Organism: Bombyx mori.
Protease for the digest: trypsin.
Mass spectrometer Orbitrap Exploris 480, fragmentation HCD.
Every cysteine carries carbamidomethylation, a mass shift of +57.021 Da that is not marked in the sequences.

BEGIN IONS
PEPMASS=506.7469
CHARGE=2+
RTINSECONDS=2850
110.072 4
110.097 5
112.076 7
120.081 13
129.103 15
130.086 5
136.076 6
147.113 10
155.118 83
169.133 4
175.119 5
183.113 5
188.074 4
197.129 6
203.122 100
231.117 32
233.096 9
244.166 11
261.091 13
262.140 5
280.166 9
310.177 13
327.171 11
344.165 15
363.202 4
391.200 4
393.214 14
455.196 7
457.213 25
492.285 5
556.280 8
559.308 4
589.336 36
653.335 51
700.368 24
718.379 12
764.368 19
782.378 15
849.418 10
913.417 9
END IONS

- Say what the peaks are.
  y1 +K: 147.113
y2 +Y: 310.177
y5 +PVM[Oxidation]: 653.335
y5++: 327.171
y6 +E: 782.378
y7 +M: 913.417
b2 +VM: 231.117
b4 +EP: 457.213
b5 +V: 556.280
y1-H2O: 129.103
y1-NH3: 130.086
y3-CH4SO: 393.214
y4-CH4SO: 492.285
y5-CH4SO: 589.336
y6-CH4SO: 718.379
y6-H2O: 764.368
y7-CH4SO: 849.418
a2: 203.122
internal-PV-CO: 169.133
internal-PV: 197.129
internal-ME-CO: 233.096
internal-ME: 261.091
internal-PVM[Oxidation]: 344.165
Imm-Y: 136.076

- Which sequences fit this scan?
  1) VMEPVM[Oxidation]YK [99%]

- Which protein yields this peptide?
  Uncharacterized protein (A0A8R2AQY1), residues 43 to 50.